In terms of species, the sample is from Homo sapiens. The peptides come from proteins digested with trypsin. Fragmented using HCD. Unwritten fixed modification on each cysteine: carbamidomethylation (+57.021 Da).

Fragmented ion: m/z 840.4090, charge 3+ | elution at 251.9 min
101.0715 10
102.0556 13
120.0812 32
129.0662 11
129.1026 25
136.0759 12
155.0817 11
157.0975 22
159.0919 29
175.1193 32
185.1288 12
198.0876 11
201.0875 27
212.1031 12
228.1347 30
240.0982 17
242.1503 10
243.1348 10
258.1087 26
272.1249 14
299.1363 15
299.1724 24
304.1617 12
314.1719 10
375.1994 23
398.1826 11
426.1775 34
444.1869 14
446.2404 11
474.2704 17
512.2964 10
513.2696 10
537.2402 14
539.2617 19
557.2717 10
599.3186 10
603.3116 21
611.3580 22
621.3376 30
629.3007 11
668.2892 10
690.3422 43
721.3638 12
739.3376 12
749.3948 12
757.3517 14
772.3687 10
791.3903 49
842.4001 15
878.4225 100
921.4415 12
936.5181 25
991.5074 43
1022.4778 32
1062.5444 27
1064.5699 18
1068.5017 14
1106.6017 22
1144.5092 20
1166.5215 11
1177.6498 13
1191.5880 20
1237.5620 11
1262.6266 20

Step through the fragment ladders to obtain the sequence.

Since the precursor at m/z 840.4090 has charge 3+, its neutral mass is 2518.205 Da.

With water plus a proton (19.018) as the starting point, the y ladder from the C-terminus reads:
y1 175.1193: +156.1015 = R
y2 304.1617: +129.0424 = E
y3 375.1994: +71.0377 = A
y4 474.2704: +99.0710 = V
y5 603.3116: +129.0412 = E
y6 690.3422: +87.0306 = S
y7 791.3903: +101.0481 = T
y8 878.4225: +87.0322 = S
y9 991.5074: +113.0849 = L/I
y10 1062.5444: +71.0370 = A
y11 1191.5880: +129.0436 = E
y12 1262.6266: +71.0386 = A
The whole peptide (MH+) lies 1256.59 above the last y ion, matching an unresolved gap

b ladder, starting at 1.007 for a proton, read from the N-terminus:
b2 258.1087: +257.1014 = a mass that would fit A + W, or C(+57.02) + P, or E + Q
b3 444.1869: +186.0782 = W
b4 557.2717: +113.0848 = L/I
b6 757.3517: +200.0800 = a mass that would fit A + E
b ion 1144.5092: +387.1575 = an unresolved gap

Between the cleavages of b 1144.5092 and y 1262.6266, by the precursor mass: 113.08 = L/I

From these steps alone: [257.1014 Da]WL[200.0800 Da][387.1575 Da]LAEALSTSEVAER. L = Leu or Ile.

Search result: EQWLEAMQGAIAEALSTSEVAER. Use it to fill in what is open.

- EQ: calculated 257.101, observed 257.1014
- EA: calculated 200.080, observed 200.0800
- MQGA: calculated 387.158, observed 387.1575
Peptide mass: 2518.201 Da (calculated).

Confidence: very high, 99%
Fragment annotation: 101.0715 immonium Q; 102.0556 a1; 129.0662 int GA; 159.0919 immonium W; 175.1193 y1; 185.1288 int AI; 201.0875 int EA; 240.0982 b2-H2O; 242.1503 int GAI; 243.1348 int LE; 258.1087 b2; 272.1249 int AEA; 304.1617 y2; 314.1719 int LEA; 375.1994 y3; 426.1775 b3-H2O; 444.1869 b3; 474.2704 y4; 539.2617 b4-H2O; 557.2717 b4; 603.3116 y5; 690.3422 y6; 739.3376 b6-H2O; 757.3517 b6; 791.3903 y7; 878.4225 y8; 991.5074 y9; 1062.5444 y10; 1144.5092 b10; 1191.5880 y11; 1262.6266 y12